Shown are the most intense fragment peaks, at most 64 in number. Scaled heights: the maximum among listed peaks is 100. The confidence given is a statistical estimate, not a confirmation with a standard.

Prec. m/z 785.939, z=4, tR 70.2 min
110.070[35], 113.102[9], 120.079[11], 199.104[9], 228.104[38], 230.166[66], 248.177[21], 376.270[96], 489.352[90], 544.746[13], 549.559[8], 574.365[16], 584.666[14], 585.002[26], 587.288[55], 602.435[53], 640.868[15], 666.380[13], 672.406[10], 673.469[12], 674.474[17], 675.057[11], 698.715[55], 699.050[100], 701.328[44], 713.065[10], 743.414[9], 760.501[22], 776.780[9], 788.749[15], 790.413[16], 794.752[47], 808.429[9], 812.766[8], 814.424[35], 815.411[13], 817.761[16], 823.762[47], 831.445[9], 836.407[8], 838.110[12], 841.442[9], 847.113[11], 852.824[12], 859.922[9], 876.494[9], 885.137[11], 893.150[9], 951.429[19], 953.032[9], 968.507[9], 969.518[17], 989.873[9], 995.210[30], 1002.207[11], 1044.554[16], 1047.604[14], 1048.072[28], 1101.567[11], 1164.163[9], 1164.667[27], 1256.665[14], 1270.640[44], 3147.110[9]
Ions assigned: b(16)+++ iso1 = 699.050; y(1) = 376.270; y(2) = 489.352; cleaved tag = 230.166; b(16)+++ = 698.715; b(4) = 587.288; y(3) = 602.435; b(5) = 701.328; b(12)+++ iso1 = 585.002; y(5) = 760.501; y(8) = 1047.604; b(12)+++ = 584.666; y(4) = 673.469; b(21)+++ = 847.113; b(12)++ = 876.494; b(14)-NH3++ = 953.032; y(18)++ = 1164.163
Rank 1: [TMT6plex]-GGQDNIPVLK[TMT6plex]RDVAGDASESALLK[TMT6plex]
Reliability: good, 90%
Mods: a TMT 6/10/11-plex tag on the N-terminus, a TMT 6/10/11-plex tag on K10 and a TMT 6/10/11-plex tag on K24
Share of listed intensity explained: 47%
Bond coverage: 10 of 23
Source protein: Sodium/potassium-transporting ATPase subunit alpha-3 (Atp1a3, Q6PIC6)
Location: 425-448
Neutral mass: 3139.727 Da
Residues whose order the peaks leave open: G1-D4, P7-D12, V13-D16, A17-E19
Probable second peptide in the scan: [TMT6plex]-EMFAQDHPEVNSLEEVVR [z=3] - y(7) = 831.445; b(5) = 836.407; b(6) = 951.429; y(9) = 1044.554; y(11) = 1270.640

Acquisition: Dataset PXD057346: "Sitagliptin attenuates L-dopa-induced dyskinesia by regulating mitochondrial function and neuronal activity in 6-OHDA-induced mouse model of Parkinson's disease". Source species: Mus musculus. Sample conditions: run type: fraction series; material: striatum; mixed conditions: vehicle + L-dopa and sitagliptin + L-dopa; fraction: fraction 03. Protease for the digest: trypsin. The mass spectrometer used was Orbitrap Exploris 240, with HCD as the fragmentation method.